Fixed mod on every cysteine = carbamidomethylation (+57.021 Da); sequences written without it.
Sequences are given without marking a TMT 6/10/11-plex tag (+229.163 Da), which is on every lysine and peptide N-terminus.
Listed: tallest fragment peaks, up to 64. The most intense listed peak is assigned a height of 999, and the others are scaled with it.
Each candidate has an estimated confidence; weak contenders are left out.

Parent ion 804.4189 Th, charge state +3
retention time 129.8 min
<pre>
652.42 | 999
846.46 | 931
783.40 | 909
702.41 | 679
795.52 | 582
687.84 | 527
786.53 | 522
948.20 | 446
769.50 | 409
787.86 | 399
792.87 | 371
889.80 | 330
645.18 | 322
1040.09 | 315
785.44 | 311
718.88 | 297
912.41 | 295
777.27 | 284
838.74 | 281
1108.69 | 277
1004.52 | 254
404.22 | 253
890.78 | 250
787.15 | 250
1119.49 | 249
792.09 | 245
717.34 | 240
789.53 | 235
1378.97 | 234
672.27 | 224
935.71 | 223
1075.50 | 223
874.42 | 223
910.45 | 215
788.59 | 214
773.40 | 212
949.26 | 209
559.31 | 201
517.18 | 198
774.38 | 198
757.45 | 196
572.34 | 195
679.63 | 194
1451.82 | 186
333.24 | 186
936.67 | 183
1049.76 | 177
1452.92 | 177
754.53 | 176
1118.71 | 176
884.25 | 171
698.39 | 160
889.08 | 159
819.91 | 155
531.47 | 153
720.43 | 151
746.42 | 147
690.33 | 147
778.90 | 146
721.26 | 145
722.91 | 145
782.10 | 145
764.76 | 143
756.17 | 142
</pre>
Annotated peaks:
| m/z | ion |
|---|---|
| 333.24 | y(3) |
| 404.22 | y(4) |
| 517.18 | y(5) |
| 559.31 | a(3) |
| 645.18 | y(7) |
| 652.42 | b(10)^2 or y(14)-H2O^2 |
| 687.84 | b(11)^2 |
| 690.33 | y(15)^2 |
| 702.41 | y(8) |
| 754.53 | y(16)^2 |
| 757.45 | b(5) |
| 769.50 | b(12)^2 |
| 773.40 | y(9) |
| 819.91 | b(13)^2 |
| 846.46 | b(14)-H2O^2 |
| 874.42 | y(10) |
| 884.25 | b(15)^2 or y(18)^2 |
| 912.41 | b(16)^2 |
| 948.20 | b(17)^2 |
| 1004.52 | b(18)^2 |
| 1040.09 | b(19)^2 |
| 1075.50 | b(20)^2 |
| 1108.69 | y(12) |
| 1119.49 | b(21)^2 |
Suggested sequence: IEDGLFEGNVAYTAGGALAASR (99%)
Precursor error: +0.7 ppm
Cleavages seen: 15 of 21
From protein: Uncharacterized protein (PAPYR_8993, A0ABQ8U9J1)
Protein positions: 1314-1335
Neutral mass: 2410.235 Da
Order not fixed by the main ion series: I1-L5, G8-V10

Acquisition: Taxonomy: Paratrimastix pyriformis. Experimental condition: material: cells; tmt channels: differential centrifugation subcellular fractions (LOPIT). Protease for the digest: trypsin. Data were collected with CID fragmentation on Orbitrap Fusion. Fragment m/z values are accurate only to about 0.5.